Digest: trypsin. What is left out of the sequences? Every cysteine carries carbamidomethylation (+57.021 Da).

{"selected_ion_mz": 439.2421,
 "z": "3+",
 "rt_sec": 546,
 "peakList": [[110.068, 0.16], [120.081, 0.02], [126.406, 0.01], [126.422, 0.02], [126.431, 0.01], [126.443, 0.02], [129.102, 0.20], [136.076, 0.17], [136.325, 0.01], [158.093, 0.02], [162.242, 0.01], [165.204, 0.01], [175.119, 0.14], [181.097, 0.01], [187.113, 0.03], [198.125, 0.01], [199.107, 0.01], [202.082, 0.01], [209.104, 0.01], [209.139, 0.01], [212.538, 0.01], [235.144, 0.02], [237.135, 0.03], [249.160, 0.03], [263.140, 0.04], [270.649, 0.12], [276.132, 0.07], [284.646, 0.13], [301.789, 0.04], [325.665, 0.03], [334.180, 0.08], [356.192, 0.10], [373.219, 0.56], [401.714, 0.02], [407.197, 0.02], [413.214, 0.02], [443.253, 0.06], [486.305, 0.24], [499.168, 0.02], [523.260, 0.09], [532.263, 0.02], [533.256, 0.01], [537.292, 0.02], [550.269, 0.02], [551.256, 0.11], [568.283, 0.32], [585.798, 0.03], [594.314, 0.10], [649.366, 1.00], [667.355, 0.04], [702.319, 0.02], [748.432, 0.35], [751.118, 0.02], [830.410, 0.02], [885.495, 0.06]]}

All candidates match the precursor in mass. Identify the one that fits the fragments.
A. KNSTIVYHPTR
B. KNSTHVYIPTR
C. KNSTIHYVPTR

B = KNSTHVYIPTR. How many b and y ions match? 7 for A, 15 for B and 7 for C.

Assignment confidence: 0.99
Marked peaks: 136.076 Y immonium; 158.093 y1-NH3; 175.119 y1; 181.097 int(PT-H2O); 187.113 y3 2+; 199.107 int(PT); 202.082 int(NS); 209.139 int(HV-CO); 235.144 y4-NH3 2+; 237.135 int(HV); 263.140 int(VY); 276.132 b5-NH3 2+; 284.646 b5 2+; 325.665 b6-NH3 2+; 334.180 b6 2+; 356.192 y3-NH3; 373.219 y3; 407.197 b7-NH3 2+; 413.214 b4-H2O; 443.253 y7 2+; 486.305 y4; 537.292 y9 2+; 550.269 b5-H2O; 551.256 b5-NH3; 568.283 b5; 585.798 y10-NH3 2+; 594.314 y10 2+; 649.366 y5; 667.355 b6; 748.432 y6; 830.410 b7; 885.495 y7